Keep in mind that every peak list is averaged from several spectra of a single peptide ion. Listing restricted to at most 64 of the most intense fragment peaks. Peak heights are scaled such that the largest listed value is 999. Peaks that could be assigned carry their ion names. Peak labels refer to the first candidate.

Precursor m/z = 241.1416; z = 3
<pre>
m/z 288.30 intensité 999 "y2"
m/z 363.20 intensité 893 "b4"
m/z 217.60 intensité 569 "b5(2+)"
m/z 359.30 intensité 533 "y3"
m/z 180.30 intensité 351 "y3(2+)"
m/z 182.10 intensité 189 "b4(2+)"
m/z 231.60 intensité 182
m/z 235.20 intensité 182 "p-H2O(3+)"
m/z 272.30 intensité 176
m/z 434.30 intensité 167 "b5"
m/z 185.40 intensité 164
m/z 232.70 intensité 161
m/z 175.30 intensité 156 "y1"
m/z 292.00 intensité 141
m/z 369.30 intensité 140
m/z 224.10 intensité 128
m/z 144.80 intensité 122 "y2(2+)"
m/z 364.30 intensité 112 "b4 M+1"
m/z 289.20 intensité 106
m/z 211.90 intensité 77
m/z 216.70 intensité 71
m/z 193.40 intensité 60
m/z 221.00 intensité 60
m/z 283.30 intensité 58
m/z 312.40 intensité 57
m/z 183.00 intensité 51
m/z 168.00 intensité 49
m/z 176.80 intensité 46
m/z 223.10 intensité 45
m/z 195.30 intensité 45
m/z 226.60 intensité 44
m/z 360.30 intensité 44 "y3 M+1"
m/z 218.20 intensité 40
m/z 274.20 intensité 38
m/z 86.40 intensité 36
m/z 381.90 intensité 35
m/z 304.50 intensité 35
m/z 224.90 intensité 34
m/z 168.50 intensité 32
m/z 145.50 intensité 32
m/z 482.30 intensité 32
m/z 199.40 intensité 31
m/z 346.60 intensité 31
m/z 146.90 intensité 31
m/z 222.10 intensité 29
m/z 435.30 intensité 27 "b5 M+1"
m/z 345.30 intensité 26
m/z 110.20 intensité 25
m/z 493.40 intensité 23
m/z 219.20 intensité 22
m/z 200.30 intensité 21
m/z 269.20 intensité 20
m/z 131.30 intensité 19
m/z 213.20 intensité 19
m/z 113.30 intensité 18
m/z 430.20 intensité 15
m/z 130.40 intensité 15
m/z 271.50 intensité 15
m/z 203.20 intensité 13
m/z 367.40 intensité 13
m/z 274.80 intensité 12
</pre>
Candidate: HGPAAIR
Conf.: 95%
Molecular formula: C31H52N12O8 | Calculated monoisotopic mass: 720.4031 Da | Explained intensity: 63% | Bond coverage: 3 of 6

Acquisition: Sample source (organism): Escherichia coli. Which fragmentation method? CID. Fragments were measured at unit resolution, so match them within 0.5 m/z.